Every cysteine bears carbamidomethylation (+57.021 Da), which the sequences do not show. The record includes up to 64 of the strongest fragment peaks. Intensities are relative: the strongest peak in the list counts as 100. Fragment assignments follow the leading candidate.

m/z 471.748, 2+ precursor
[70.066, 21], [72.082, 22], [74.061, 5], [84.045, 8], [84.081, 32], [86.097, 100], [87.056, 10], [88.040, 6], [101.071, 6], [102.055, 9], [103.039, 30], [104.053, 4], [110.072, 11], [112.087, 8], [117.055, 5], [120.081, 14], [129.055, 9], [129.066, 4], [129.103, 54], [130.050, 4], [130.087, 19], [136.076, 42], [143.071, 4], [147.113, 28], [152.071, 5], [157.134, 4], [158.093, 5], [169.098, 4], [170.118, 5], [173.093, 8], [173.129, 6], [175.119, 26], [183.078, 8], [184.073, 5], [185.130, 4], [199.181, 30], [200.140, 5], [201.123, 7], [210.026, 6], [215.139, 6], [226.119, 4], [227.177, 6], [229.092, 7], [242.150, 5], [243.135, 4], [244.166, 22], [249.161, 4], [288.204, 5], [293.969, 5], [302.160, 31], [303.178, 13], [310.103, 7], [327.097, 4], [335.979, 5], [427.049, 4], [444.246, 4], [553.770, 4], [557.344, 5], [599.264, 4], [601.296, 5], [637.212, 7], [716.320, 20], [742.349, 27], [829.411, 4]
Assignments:
imm(L/I) 86.10
y1-18 129.10
imm(K-17) 84.08
a2 199.18
y1 147.11
y2 244.17
imm(P) 70.07
y6 716.32
y1-17 130.09
imm(N) 87.06
imm(E) 102.06
imm(E-18) 84.05
imm(D) 88.04
b2 227.18
y5 601.30
y7 829.41
Peptide candidates:
#1 LLDNENPK (prob. 99%)
Modifications: none | Monoisotopic mass: 941.4818 Da | Backbone bonds with an ion: 5 of 7 | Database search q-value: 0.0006 | Protein's organism: Saccharomyces cerevisiae | Order taken from the database: N4-N6

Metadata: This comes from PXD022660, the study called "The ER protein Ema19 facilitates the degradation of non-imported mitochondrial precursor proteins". The study's record names Chlamydomonas reinhardtii and Saccharomyces cerevisiae. Conditions of this sample: material: cell lysate; medium: full medium with 2% glucose; extract: GFP-Trap co-immunoprecipitation, on-bead tryptic digest. Protease: trypsin. Data were collected on Q Exactive HF. The peak lists were processed by MaxQuant, which moves fragments of known charge to their 1+ m/z.